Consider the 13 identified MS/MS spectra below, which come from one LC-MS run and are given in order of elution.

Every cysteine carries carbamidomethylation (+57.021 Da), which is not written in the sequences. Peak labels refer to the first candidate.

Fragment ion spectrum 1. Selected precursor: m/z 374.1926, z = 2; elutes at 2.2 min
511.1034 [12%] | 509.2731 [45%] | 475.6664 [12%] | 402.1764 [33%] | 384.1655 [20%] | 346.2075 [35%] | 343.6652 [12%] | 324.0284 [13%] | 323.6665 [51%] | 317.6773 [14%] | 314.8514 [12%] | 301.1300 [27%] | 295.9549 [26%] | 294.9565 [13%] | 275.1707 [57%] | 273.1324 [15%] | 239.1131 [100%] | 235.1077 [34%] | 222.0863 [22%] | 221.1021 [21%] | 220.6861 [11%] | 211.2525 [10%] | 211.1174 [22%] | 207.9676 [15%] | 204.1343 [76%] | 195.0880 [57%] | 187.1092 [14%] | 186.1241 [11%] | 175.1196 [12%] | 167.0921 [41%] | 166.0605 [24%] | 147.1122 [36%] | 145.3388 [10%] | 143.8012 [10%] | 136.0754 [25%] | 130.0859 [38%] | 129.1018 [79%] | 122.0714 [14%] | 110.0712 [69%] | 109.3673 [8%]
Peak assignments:
b2 239.11
y1-H2O 129.10
y2 204.13
imm(H) 110.07
y3 275.17
y6++ 323.67
y5 509.27
y1-NH3 130.09
y1 147.11
y4 346.21
internal YA 235.11
b3 402.18
internal HY 301.13
imm(Y) 136.08
a2 211.12
b2-H2O 221.10
b3-H2O 384.17
internal HY-CO 273.13
y2-NH3 187.11
y2-H2O 186.12
Match: THYAAGK (very strong)

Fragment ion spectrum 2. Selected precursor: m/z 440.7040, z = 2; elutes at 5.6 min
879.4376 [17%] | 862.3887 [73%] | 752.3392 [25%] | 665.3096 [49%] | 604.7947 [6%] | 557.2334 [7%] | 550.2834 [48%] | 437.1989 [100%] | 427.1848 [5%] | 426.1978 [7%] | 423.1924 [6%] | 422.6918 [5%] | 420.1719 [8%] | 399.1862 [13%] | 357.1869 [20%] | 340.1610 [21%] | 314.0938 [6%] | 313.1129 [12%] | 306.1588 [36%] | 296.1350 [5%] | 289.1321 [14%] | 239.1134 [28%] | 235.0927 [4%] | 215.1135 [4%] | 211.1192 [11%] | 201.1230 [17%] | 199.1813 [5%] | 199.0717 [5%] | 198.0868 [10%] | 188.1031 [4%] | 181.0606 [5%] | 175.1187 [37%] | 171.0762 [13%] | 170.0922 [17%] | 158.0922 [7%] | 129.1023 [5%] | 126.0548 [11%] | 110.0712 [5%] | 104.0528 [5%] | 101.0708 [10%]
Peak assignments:
y3 437.20
y5 665.31
y4 550.28
y1 175.12
y2 306.16
y6 752.34
y2-NH3 289.13
b3-H2O 313.11
b2-H2O 198.09
a1 101.07
y3-NH3 420.17
y1-NH3 158.09
b4-H2O 426.20
b5-H2O 557.23
b3-NH3 314.09
imm(M) 104.05
b4-NH3 427.18
b2-NH3 199.07
a2 188.10
Match: QSDIMMR (very strong)

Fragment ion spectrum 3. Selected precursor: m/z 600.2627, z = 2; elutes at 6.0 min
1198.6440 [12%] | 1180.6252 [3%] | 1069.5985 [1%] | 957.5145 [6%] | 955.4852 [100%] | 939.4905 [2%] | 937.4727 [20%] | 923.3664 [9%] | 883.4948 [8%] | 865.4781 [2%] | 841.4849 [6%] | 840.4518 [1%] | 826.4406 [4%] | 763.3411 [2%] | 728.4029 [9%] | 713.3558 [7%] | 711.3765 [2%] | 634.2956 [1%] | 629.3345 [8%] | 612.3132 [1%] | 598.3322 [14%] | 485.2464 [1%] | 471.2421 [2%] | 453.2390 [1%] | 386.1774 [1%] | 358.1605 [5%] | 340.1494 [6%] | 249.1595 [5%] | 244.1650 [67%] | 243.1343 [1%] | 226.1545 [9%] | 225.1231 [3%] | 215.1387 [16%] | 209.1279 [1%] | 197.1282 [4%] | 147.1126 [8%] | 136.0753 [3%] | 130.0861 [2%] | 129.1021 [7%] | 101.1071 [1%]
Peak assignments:
y7 923.37
a2 249.16
imm(Y) 136.08
y6 763.34
y5 634.30
Match: YICEECGIR (strong)

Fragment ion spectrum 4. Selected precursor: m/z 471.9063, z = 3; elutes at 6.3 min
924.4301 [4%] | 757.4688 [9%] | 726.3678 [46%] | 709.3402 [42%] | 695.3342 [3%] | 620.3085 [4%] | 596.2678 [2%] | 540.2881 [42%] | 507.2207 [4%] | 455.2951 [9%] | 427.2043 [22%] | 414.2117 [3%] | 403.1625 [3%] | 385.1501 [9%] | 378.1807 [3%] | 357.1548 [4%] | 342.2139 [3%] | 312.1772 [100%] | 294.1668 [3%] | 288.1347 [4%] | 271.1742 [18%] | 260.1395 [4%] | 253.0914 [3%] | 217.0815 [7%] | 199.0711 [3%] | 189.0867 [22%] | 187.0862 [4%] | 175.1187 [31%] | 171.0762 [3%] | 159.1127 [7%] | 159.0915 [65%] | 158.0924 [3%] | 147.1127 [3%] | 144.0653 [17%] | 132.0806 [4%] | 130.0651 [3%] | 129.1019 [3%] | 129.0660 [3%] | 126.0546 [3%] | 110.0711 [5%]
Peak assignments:
imm(H) 110.07
y4 507.22
y5 620.31
y3 378.18
y1 147.11
b6 695.33
y1-H2O 129.10
b5 596.27
Match: LETHDVVIECAK (strong)

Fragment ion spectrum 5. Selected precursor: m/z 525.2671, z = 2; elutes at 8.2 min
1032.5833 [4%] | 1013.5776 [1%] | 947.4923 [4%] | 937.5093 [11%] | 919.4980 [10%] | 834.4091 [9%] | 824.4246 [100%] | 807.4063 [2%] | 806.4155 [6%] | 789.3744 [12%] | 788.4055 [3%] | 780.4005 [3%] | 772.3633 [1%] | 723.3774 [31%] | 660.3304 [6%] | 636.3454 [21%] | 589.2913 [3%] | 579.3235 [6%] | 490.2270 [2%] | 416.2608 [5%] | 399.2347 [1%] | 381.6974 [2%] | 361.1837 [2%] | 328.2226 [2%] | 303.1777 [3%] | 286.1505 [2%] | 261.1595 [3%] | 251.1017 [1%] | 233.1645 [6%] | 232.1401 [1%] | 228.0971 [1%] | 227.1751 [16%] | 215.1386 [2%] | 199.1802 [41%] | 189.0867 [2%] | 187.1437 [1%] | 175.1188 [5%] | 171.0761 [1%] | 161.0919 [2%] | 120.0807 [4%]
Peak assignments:
y7 789.37
y6 660.33
a2 233.16
y1 175.12
imm(F) 120.08
y5 589.29
b2 261.16
y4 490.23
y3 361.18
y2 232.14
Match: LFEAVEEGR (strong)

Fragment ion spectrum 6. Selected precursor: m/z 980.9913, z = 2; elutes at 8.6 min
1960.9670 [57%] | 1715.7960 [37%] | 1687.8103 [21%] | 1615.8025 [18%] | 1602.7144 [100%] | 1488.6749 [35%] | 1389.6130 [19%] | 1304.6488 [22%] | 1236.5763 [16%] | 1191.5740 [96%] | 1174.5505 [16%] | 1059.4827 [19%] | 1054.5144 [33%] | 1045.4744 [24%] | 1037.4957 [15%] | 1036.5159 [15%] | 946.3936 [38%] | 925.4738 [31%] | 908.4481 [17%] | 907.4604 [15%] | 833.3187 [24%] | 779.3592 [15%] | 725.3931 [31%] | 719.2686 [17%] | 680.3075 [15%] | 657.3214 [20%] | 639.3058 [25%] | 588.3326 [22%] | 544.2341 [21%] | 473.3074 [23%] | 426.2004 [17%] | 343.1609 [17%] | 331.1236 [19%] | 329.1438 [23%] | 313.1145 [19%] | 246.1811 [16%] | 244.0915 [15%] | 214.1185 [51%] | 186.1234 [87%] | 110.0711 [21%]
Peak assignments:
b14 1602.71
y10 1191.57
a2 186.12
precursor 1960.97
b2 214.12
b15 1715.80
b13 1488.67
y9 1054.51
y8 925.47
y6 725.39
b6-H2O 639.31
y4 473.31
b3 329.14
y11 1304.65
y5 588.33
imm(H) 110.07
a15 1687.81
b5 544.23
b6 657.32
internal DQS-H2O 313.11
internal DQS 331.12
y14-NH3 1615.80
y8-NH3 908.45
internal VDQ 343.16
y2 246.18
y10-NH3 1174.55
b11 1236.58
internal DQ 244.09
b8 907.46
y9-NH3 1037.50
Match: NVDQSLIHEAEHDNLVK (very strong)

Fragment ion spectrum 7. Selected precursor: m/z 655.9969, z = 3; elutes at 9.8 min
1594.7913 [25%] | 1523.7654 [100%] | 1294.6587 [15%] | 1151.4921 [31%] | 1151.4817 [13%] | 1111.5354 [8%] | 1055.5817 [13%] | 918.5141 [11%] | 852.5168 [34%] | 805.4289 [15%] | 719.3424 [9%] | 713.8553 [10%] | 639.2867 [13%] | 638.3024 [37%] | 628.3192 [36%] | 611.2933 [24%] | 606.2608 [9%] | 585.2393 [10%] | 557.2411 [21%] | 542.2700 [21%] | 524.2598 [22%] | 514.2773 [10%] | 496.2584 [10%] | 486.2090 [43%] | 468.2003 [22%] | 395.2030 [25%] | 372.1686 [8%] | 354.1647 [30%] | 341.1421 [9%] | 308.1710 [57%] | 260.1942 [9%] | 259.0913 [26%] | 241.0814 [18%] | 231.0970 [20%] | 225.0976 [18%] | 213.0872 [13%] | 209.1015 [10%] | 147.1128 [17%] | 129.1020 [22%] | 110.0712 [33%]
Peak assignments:
y13 1523.77
imm(H) 110.07
b3-H2O 354.16
b2 259.09
y14 1594.79
y1-H2O 129.10
a2 231.10
b2-H2O 241.08
y1 147.11
y7 805.43
y11-NH3 1294.66
y9 1055.58
y8 918.51
y12++ 713.86
y2 260.19
internal PDQ 341.14
internal PDQQHL 719.34
internal PDQQH 606.26
Match: EELAPDQQHLSTEDLIK (very strong)

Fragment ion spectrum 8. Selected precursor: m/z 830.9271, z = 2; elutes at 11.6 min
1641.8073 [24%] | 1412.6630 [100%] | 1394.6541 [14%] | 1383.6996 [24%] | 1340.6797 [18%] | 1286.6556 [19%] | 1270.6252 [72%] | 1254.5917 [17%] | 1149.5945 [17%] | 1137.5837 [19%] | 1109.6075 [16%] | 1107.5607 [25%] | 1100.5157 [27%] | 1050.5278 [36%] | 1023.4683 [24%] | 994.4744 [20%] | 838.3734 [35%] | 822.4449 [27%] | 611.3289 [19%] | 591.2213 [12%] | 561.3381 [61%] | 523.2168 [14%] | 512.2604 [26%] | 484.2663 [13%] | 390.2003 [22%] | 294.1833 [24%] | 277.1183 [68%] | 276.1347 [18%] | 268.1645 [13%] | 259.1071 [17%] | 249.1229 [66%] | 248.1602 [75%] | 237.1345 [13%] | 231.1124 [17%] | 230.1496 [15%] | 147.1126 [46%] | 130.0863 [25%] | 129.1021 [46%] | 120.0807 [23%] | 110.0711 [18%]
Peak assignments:
y5 561.34
y1 147.11
y1-H2O 129.10
y9 1050.53
b10 1100.52
b5 512.26
y1-NH3 130.09
y2 294.18
imm(F) 120.08
b6 611.33
y11 1286.66
imm(H) 110.07
b3 276.13
y10 1149.59
b12 1254.59
a5 484.27
internal PGL 268.16
Match: AFGVHVSCIEPGLFK (very strong)

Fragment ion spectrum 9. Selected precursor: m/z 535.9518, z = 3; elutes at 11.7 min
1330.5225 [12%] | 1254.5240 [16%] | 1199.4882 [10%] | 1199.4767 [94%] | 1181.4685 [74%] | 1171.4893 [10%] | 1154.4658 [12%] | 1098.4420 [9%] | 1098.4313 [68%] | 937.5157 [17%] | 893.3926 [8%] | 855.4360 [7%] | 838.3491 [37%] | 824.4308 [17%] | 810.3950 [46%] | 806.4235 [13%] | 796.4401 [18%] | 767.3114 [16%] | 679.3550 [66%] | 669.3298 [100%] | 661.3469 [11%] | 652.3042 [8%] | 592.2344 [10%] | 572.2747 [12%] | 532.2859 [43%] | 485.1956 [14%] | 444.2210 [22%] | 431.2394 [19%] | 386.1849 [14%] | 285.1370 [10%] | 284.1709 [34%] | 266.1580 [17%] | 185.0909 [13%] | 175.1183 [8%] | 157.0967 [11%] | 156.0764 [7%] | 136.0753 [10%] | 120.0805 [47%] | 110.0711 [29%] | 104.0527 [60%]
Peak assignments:
y6 669.33
imm(M) 104.05
imm(H) 110.07
y4 444.22
a7 796.44
b7 824.43
b8 937.52
b7-H2O 806.42
y5 572.27
y1 175.12
y6-NH3 652.30
Match: MELLHSLLPQGPDR (strong)

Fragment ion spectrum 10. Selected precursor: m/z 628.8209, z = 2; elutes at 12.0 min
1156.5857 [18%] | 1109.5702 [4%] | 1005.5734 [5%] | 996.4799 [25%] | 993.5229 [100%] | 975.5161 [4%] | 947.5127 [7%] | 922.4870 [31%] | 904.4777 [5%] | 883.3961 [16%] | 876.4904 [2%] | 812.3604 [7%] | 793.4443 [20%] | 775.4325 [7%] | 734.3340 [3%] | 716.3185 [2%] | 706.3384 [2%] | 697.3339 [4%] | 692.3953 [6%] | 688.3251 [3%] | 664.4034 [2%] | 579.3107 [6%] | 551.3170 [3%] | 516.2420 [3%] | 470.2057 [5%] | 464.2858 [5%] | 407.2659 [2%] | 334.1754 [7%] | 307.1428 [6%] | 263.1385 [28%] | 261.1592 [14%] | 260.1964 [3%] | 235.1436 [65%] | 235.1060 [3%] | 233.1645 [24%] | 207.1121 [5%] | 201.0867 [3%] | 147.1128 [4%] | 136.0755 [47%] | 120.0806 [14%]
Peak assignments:
imm(Y) 136.08
y8 996.48
a2 233.16
y7 883.40
imm(F) 120.08
b2 261.16
y6 812.36
y2 307.14
y3 470.21
y5 697.33
y1 147.11
y9 1109.57
Match: FLLADNLYCK (very strong)

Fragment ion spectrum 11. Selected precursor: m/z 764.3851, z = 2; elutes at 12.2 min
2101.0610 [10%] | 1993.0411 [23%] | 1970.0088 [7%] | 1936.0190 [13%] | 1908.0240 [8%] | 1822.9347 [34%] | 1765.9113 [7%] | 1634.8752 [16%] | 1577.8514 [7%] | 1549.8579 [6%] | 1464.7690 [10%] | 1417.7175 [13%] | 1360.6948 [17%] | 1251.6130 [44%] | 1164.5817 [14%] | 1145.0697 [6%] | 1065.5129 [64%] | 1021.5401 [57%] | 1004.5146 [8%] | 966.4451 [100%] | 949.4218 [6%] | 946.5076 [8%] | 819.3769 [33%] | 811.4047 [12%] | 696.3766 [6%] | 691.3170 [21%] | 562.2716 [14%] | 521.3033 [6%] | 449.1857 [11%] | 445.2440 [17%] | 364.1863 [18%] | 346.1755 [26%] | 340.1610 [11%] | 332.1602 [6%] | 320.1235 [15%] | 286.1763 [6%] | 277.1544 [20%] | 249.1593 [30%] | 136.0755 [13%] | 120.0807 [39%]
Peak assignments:
y7 966.45
y8 1065.51
y10 1251.61
imm(F) 120.08
y6 819.38
a2 249.16
b3-H2O 346.18
y5 691.32
b2 277.15
b3 364.19
b4-H2O 445.24
y9 1164.58
y4 562.27
imm(Y) 136.08
internal SVV 286.18
y7-NH3 949.42
Match: LYSVVFQEICNR (very strong)

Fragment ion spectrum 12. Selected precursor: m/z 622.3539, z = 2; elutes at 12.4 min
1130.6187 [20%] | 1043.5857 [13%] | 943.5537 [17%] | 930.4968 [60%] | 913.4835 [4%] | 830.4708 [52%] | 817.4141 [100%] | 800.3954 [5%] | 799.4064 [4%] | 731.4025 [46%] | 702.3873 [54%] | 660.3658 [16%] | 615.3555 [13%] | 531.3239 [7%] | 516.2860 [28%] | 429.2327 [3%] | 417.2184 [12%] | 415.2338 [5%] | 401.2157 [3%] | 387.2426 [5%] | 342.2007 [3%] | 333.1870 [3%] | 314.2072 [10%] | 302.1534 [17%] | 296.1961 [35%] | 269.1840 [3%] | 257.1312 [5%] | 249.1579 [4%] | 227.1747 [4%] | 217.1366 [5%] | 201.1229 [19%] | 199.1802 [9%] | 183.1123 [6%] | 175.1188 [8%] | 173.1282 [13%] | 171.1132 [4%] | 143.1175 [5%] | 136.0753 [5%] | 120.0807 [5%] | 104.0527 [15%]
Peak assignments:
y7 817.41
y8 930.50
y6 702.39
b3-H2O 296.20
y4 516.29
y10 1130.62
b2 201.12
y9 1043.59
a2 173.13
y5 615.36
y3 417.22
b3 314.21
internal LL-CO 199.18
y1 175.12
b2-H2O 183.11
y7-NH3 800.40
y7-H2O 799.41
y8-NH3 913.48
internal LL 227.17
internal LLD 342.20
internal SLLD 429.23
Match: LSLLDSVVNQR (very strong)

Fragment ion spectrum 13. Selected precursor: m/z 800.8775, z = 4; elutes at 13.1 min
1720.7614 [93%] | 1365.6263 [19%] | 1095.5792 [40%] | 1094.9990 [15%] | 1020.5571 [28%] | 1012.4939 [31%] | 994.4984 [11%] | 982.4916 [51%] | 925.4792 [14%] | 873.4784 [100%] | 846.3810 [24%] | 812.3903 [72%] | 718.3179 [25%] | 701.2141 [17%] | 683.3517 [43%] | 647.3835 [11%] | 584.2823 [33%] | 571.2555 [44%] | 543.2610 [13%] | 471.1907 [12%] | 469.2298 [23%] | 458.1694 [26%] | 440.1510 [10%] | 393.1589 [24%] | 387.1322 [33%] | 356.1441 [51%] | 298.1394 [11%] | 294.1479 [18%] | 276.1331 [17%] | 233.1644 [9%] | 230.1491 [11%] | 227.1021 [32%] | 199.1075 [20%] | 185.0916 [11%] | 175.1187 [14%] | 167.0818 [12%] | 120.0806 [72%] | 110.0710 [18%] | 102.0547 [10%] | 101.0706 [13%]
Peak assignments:
y8 873.48
y15 1720.76
b7 812.39
imm(F) 120.08
internal PEE 356.14
b6 683.35
b5 584.28
internal PE 227.10
y9 1020.56
internal PEEL 469.23
internal PE-CO 199.11
y12 1365.63
imm(H) 110.07
y19++ 1095.00
y1 175.12
b8 925.48
internal SP-H2O 167.08
b9-H2O 994.50
y6 647.38
internal SP 185.09
imm(E) 102.05
Match: HGFELVELSPEELPEEDDDFPESTGVKR (strong)

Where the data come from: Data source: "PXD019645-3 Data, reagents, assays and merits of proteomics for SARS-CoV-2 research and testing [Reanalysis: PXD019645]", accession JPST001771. Experimental condition: material: cells. The enzyme used for digestion was trypsin. Measured on Orbitrap Fusion Lumos.